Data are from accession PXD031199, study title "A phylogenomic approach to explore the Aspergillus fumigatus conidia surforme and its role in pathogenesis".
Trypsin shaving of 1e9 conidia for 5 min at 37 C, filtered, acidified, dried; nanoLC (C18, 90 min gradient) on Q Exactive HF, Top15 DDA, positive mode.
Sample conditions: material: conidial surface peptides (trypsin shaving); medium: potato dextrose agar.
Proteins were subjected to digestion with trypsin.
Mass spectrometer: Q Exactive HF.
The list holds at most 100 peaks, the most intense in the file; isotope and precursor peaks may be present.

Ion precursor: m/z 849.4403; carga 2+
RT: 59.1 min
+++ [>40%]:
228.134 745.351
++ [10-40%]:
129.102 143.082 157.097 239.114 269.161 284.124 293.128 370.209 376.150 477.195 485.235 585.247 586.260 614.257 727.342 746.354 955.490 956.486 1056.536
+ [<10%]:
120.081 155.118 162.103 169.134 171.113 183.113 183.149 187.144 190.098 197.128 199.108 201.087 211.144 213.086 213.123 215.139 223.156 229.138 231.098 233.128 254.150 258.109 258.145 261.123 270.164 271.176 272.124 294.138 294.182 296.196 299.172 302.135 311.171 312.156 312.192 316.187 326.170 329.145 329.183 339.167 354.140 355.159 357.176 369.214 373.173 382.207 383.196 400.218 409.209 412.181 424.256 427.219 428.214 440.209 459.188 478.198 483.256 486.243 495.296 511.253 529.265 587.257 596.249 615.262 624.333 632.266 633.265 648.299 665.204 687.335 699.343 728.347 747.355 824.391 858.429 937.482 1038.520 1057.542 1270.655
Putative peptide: GVAAETITPIPYDTHI
P(correct): 99%
Alternative assignments: -
Formula: C77H120N18O25; Intensity explained: 74%; Cleavages seen: 13 of 15; Observed mass: 1696.866 Da; Termini: one end was not made by the enzyme
Peak annotations: 129.102 -> a2 | 143.082 -> int AA | 157.097 -> b2 | 171.113 -> int VA | 183.149 -> int PI-CO | 187.144 -> int TI-CO | 197.128 -> int TI-H2O | 199.108 -> int TP | 201.087 -> int AE | 211.144 -> int PI | 213.086 -> int ET-H2O | 215.139 -> int TI | 228.134 -> b3 | 229.138 -> b3 isotope | 231.098 -> int ET | 233.128 -> int PY-CO | 239.114 -> int TH | 261.123 -> int PY | 269.161 -> y2 | 270.164 -> y2 isotope | 271.176 -> a4 | 272.124 -> int AAE | 284.124 -> int AET-H2O | 294.182 -> int ITP-H2O | 299.172 -> b4 | 302.135 -> int AET | 312.192 -> int ITP | 316.187 -> int TIT | 354.140 -> int DTH | 370.209 -> y3 | 373.173 -> int AAET | 376.150 -> int PYD | 400.218 -> a5 | 428.214 -> b5 | 477.195 -> int PYDT | 478.198 -> int PYDT isotope | 485.235 -> y4 | 486.243 -> y4 isotope | 511.253 -> b6-H2O | 529.265 -> b6 | 614.257 -> int PYDTH | 615.262 -> int PYDTH isotope | 624.333 -> b7-H2O | 648.299 -> y5 | 687.335 -> int PIPYDT | 727.342 -> y6-H2O | 728.347 -> y6-H2O isotope | 745.351 -> y6 | 746.354 -> y6 isotope | 747.355 -> y6 2nd isotope | 858.429 -> y7 | 937.482 -> y8-H2O | 955.490 -> y8 | 956.486 -> y8 isotope | 1038.520 -> y9-H2O | 1056.536 -> y9 | 1057.542 -> y9 isotope